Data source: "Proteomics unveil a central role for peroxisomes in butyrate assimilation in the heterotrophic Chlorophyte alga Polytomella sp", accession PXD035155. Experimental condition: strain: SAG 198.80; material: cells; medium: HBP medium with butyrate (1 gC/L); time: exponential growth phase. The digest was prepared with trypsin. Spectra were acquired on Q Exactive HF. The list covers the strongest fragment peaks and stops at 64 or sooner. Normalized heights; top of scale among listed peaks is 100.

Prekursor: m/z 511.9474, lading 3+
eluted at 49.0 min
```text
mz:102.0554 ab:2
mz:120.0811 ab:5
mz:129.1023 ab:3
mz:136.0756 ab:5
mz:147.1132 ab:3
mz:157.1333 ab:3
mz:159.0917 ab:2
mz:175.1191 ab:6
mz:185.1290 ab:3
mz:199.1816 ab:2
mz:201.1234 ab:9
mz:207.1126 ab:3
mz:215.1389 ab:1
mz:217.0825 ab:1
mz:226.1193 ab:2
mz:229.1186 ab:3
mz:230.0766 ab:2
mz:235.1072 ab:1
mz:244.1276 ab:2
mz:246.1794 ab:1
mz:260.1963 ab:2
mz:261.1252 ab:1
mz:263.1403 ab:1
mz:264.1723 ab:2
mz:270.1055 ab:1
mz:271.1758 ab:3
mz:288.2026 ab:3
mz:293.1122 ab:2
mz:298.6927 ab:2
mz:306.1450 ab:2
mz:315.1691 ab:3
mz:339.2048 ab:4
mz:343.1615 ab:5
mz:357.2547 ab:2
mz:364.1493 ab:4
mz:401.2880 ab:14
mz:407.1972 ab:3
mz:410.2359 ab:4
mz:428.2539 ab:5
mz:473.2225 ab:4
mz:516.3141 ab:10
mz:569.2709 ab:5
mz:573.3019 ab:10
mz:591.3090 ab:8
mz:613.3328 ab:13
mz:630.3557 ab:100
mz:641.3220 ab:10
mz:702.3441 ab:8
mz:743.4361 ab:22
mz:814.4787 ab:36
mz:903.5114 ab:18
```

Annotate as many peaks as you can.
[(175.1191, "y1"), (288.2026, "y2"), (401.2880, "y3"), (516.3141, "y4"), (630.3557, "y5"), (743.4361, "y6"), (814.4787, "y7"), (185.1290, "b2"), (428.2539, "b5"), (591.3090, "b6"), (271.1758, "y2-NH3"), (613.3328, "y5-NH3"), (339.2048, "b4-H2O"), (410.2359, "b5-H2O"), (573.3019, "b6-H2O"), (702.3441, "b7-H2O"), (157.1333, "a2"), (201.1234, "DL-CO internal"), (207.1126, "AY-CO internal"), (226.1193, "ATA-H2O internal"), (229.1186, "DL internal"), (230.0766, "ND internal"), (235.1072, "AY internal"), (244.1276, "ATA internal"), (293.1122, "YE internal"), (306.1450, "AAY internal"), (315.1691, "ATAA internal"), (343.1615, "IND internal"), (364.1493, "AYE internal"), (102.0554, "immonium E"), (136.0756, "immonium Y")]

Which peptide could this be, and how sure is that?
  LATAAYEAINDLIR - 99%